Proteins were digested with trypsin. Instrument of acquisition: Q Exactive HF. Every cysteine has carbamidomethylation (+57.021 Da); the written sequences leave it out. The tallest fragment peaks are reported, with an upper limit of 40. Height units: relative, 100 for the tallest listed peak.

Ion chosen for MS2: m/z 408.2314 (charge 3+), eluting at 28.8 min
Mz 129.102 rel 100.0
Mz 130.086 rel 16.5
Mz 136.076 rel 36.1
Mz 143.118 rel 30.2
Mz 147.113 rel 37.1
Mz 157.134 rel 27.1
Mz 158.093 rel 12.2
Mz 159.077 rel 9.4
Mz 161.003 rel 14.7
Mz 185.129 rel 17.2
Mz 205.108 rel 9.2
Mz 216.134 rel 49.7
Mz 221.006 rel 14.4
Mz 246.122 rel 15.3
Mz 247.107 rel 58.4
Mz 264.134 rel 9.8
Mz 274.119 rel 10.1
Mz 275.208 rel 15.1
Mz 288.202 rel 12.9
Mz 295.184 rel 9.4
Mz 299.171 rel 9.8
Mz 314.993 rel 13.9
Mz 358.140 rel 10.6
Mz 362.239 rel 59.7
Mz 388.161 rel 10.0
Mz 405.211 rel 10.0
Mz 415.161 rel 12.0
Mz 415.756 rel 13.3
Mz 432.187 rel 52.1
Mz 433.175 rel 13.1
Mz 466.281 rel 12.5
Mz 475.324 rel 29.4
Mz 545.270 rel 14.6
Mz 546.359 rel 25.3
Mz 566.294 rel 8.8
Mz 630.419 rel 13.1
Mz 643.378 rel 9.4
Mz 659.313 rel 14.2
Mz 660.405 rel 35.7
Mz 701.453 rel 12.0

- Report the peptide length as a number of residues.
  A total of 11 residues.

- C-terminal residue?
  Lysine, written K.

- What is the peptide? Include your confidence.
  QYTGINAISKK
Probability correct: 99%

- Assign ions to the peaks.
  129.102: y1-H2O; 130.086: y1-NH3; 136.076: imm(Y); 147.113: y1; 157.134: internal-AI-CO; 159.077: internal-TG; 185.129: internal-AI; 216.134: internal-SK; 264.134: a2; 274.119: b2-H2O; 275.208: y2; 299.171: internal-INA; 362.239: y3; 415.756: y8++; 432.187: b4-H2O; 433.175: b4-NH3; 466.281: y9++; 475.324: y4; 545.270: b5-H2O; 546.359: y5; 643.378: y6-NH3; 659.313: b6-H2O; 660.405: y6

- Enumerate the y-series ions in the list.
  y1, y2, y3, y4, y5, y6, y8 and y9.

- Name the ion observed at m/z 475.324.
  It is y4 at m/z 475.324: the last 4 residues (ISKK), charge 1+.

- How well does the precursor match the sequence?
  The computed m/z is 408.2312; the error is therefore +0.5 ppm.